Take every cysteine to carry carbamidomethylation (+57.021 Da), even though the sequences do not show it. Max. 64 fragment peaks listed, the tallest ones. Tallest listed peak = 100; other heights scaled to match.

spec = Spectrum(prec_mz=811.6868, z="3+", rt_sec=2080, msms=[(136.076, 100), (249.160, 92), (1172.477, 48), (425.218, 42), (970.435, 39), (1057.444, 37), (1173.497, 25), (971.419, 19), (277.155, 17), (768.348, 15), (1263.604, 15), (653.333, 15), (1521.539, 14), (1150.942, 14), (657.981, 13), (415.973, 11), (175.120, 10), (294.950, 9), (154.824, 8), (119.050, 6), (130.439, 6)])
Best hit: IYSDKEFAGSYN[+0.9840]SSDDEVYSR - 0.90
Molecular formula: C105H149N25O42 | Precursor error: +3.9 ppm | Explained intensity: 75% | Protein match: TBC1 domain family member 9 (TBC1D9, Q6ZT07) | Protein positions: 406-426 | Protein's organism: Homo sapiens | Neutral mass: 2432.039 Da
Peaks accounted for: 136.08 Y immonium; 175.12 y1; 249.16 a2; 277.16 b2; 425.22 y3; 653.33 y5; 768.35 y6; 970.44 y8; 1057.44 y9; 1172.48 y10

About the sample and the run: In terms of species, the sample is from Homo sapiens. The sample was digested using trypsin. Fragmented using HCD.